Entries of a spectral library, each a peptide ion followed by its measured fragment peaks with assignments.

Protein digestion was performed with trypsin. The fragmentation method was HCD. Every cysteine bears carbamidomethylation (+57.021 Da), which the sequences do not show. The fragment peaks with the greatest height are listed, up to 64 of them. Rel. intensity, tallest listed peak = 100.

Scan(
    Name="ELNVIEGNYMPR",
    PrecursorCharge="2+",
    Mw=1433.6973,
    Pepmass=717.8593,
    peak_list={157.134: 6, 159.092: 4, 169.097: 4, 175.120: (14, "y1"), 185.164: 4, 186.124: (26, "int NV-CO"), 197.129: 15, 200.141: (6, "int LN-CO"), 201.124: 4, 204.134: 4, 214.120: (10, "int NV"), 215.140: (33, "a2"), 225.125: (15, "b2-H2O"), 228.135: (9, "int LN"), 229.120: 4, 233.164: 4, 243.134: (17, "b2"), 245.078: 4, 249.161: 32, 255.147: (8, "y2-NH3"), 258.145: 4, 260.197: 9, 265.121: 3, 272.173: (14, "y2"), 277.155: 12, 278.114: (8, "int NY"), 283.145: 8, 293.114: 14, 294.182: 13, 311.140: 12, 313.123: 4, 327.205: (5, "int LNV"), 339.167: (46, "b3-H2O"), 340.166: 4, 343.161: 4, 357.177: (36, "b3"), 393.214: 4, 403.215: (7, "y3"), 407.264: 5, 410.241: 14, 424.219: 4, 428.251: (10, "a4"), 437.223: 4, 438.236: (10, "b4-H2O"), 439.229: 4, 456.247: (11, "b4"), 506.301: 4, 566.277: (5, "y4"), 602.364: 10, 603.351: 4, 699.376: 5, 700.364: 9, 737.342: (51, "y6"), 816.450: 11, 817.444: 9, 848.375: (5, "y7-H2O"), 849.365: (5, "y7-NH3"), 866.383: (75, "y7"), 979.470: (100, "y8"), 1043.571: 4, 1078.538: (20, "y9"), 1140.593: 4, 1157.611: 11, 1192.583: (20, "y10")}
)
Posterior probability: 99%

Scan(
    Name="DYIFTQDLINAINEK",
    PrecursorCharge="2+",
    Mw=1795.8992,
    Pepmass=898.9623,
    peak_list={189.618: 6, 203.187: 6, 221.128: (6, "int FT-CO"), 249.124: (8, "int FT"), 251.103: (77, "a2"), 258.144: (9, "y2-H2O"), 261.158: 6, 279.098: (100, "b2"), 299.173: (9, "int INA"), 327.548: 6, 373.173: (7, "y3-NH3"), 390.200: (44, "y3"), 392.184: (39, "b3"), 503.284: (15, "y4"), 574.322: (15, "y5"), 616.745: 8, 643.304: 7, 671.336: (10, "y6-NH3"), 688.366: (48, "y6"), 742.520: 7, 801.446: (26, "y7"), 914.534: (19, "y8"), 1016.559: 8, 1029.561: (31, "y9"), 1030.588: 11, 1157.620: (25, "y10"), 1214.661: 9, 1258.664: (46, "y11"), 1388.709: (10, "y12-NH3"), 1405.739: (34, "y12")}
)
Posterior probability: 99%

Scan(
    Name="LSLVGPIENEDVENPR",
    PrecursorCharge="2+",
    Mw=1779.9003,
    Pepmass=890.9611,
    peak_list={152.074: 5, 152.185: 4, 155.081: (11, "int GP"), 173.129: (8, "a2"), 183.114: (4, "b2-H2O"), 183.150: (12, "int PI-CO"), 185.165: (8, "int LV-CO"), 186.125: 7, 201.124: (23, "b2"), 211.144: (7, "int PI"), 213.161: (3, "int LV"), 223.108: 3, 240.171: 4, 244.094: (3, "int EN"), 258.146: 5, 268.167: (5, "int GPI"), 270.182: (3, "int LVG"), 272.171: (16, "y2"), 296.197: (57, "b3-H2O"), 300.193: (4, "int SLV"), 314.208: (15, "b3"), 339.202: 6, 339.246: 2, 340.193: 3, 357.215: (5, "int SLVG"), 381.151: 3, 385.280: (9, "a4"), 386.216: (13, "y3"), 397.211: (3, "int GPIE"), 413.275: (2, "b4"), 494.229: 3, 515.261: (8, "y4"), 614.328: (15, "y5"), 644.341: 3, 644.841: 3, 656.315: (16, "y11^2"), 684.829: (6, "y12^2"), 685.323: 8, 706.351: 3, 729.357: (15, "y6"), 734.358: (3, "y13^2"), 755.312: 3, 858.397: (10, "y7"), 878.432: 3, 935.451: 3, 955.422: (3, "y8-NH3"), 972.438: (26, "y8"), 974.460: 3, 1082.523: 4, 1083.477: (5, "y9-H2O"), 1101.481: (35, "y9"), 1112.478: 3, 1151.552: 5, 1197.555: (5, "y10-NH3"), 1214.565: (8, "y10"), 1250.627: 3, 1287.671: 5, 1288.665: 6, 1311.619: (52, "y11"), 1350.671: 3, 1351.617: (8, "y12-NH3"), 1368.644: (100, "y12"), 1467.721: (14, "y13"), 1469.710: 5}
)
Posterior probability: 99%

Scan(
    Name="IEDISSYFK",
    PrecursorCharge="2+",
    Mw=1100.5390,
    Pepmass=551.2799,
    peak_list={119.049: 6, 120.081: (23, "imm F"), 129.103: (32, "y1-H2O"), 130.087: (20, "y1-NH3"), 131.119: 9, 133.044: 5, 136.076: (99, "imm Y"), 142.123: 6, 147.113: (42, "y1"), 157.134: 5, 169.134: 7, 175.119: 8, 183.113: (8, "int IS-H2O"), 187.145: 31, 197.129: 9, 199.182: 7, 201.124: (31, "int IS"), 215.140: (100, "a2"), 223.156: 7, 229.119: (16, "int DI"), 233.093: (13, "int SY-H2O"), 243.135: (42, "b2"), 245.077: (5, "int ED"), 248.161: 5, 251.102: (15, "int SY"), 251.152: 5, 260.198: 7, 274.122: 6, 279.099: 14, 294.182: (39, "y2"), 312.159: 10, 316.152: (7, "int DIS"), 320.126: (6, "int SSY-H2O"), 330.169: (6, "a3"), 338.135: (6, "int SSY"), 340.155: (5, "b3-H2O"), 343.163: 8, 358.163: (23, "b3"), 367.165: 5, 385.173: 13, 439.218: 7, 457.252: 16, 496.209: 5, 503.199: 6, 520.233: 5, 544.277: (17, "y4"), 548.238: 8, 576.285: 7, 616.274: 5, 631.311: (45, "y5"), 689.378: 5, 699.479: 5, 705.319: 7, 744.397: (24, "y6"), 760.416: 7, 818.411: 6, 828.526: 14, 841.414: (6, "y7-H2O"), 842.402: (5, "y7-NH3"), 859.422: (85, "y7"), 933.430: 6, 970.451: (11, "y8-H2O"), 988.467: (60, "y8"), 1047.476: 15}
)
Posterior probability: 99%

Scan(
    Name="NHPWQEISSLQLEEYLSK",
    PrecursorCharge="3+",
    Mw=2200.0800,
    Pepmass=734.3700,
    peak_list={159.092: (14, "imm W"), 173.129: (11, "int IS-CO"), 183.114: (8, "int IS-H2O"), 185.165: 10, 187.109: 22, 187.144: 11, 197.128: 12, 201.125: (15, "int IS"), 207.113: 13, 215.103: 29, 234.145: (34, "y2"), 242.151: (19, "int LQ"), 243.133: (10, "int EI"), 249.160: 7, 252.109: (29, "b2"), 259.093: (11, "int EE"), 270.144: 10, 294.145: 11, 314.173: 11, 347.229: (22, "y3"), 396.676: (29, "b6^2"), 422.159: (11, "int EEY"), 453.216: (17, "b7^2"), 496.252: (8, "y8-H2O^2"), 510.295: (26, "y4"), 535.244: (18, "b4"), 541.243: (14, "int PWQE"), 613.306: 9, 639.333: (22, "y5"), 663.303: (26, "b5"), 768.375: (51, "y6"), 792.342: (100, "b6"), 847.446: 12, 860.403: 8, 863.437: 11, 881.465: (60, "y7"), 905.429: (30, "b7"), 939.487: 11, 974.450: (13, "b8-H2O"), 992.486: (34, "y8-NH3"), 996.480: 8, 1009.539: (42, "y8"), 1010.518: 18, 1039.548: 11, 1040.536: 21, 1043.473: 17, 1061.478: (43, "b9-H2O"), 1079.475: (15, "b9"), 1122.607: (12, "y9"), 1153.612: 10, 1183.522: 10, 1254.610: 10, 1296.662: (19, "y11"), 1297.682: 12}
)
Posterior probability: 99%

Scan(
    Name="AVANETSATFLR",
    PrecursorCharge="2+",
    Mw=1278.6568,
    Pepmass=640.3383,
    peak_list={136.076: 43, 141.066: 7, 143.118: (100, "a2"), 147.113: 37, 169.060: 7, 171.113: (63, "b2"), 173.129: 12, 175.119: (16, "y1"), 181.061: 15, 186.088: 19, 197.129: 36, 199.072: 13, 200.140: 13, 201.124: 11, 209.056: 9, 215.139: 8, 223.108: 11, 227.066: 27, 240.133: 7, 242.150: (15, "b3"), 243.134: 22, 244.093: 31, 248.070: 12, 249.123: 8, 249.159: 11, 256.129: 9, 258.145: 31, 276.155: 32, 277.118: 12, 294.182: 16, 315.129: (8, "int ANE"), 327.130: 14, 337.115: 8, 338.101: 9, 347.138: 15, 354.164: 10, 355.125: 100, 387.188: 35, 405.192: 29, 423.189: 34, 435.272: (7, "y3"), 440.215: 11, 451.183: 12, 468.211: (13, "b5-NH3"), 517.231: 7, 518.284: 30, 536.326: 14, 607.359: (19, "y5"), 681.348: 44, 682.348: 45, 694.390: (45, "y6"), 792.384: 11, 793.379: 19, 795.437: (76, "y7"), 810.388: 28, 811.393: 43, 888.446: 7, 906.473: (10, "y8-H2O"), 924.481: (47, "y8"), 1034.503: 7, 1035.505: 10, 1038.521: (46, "y9"), 1092.535: (21, "y10-NH3"), 1109.559: (70, "y10")}
)
Posterior probability: 99%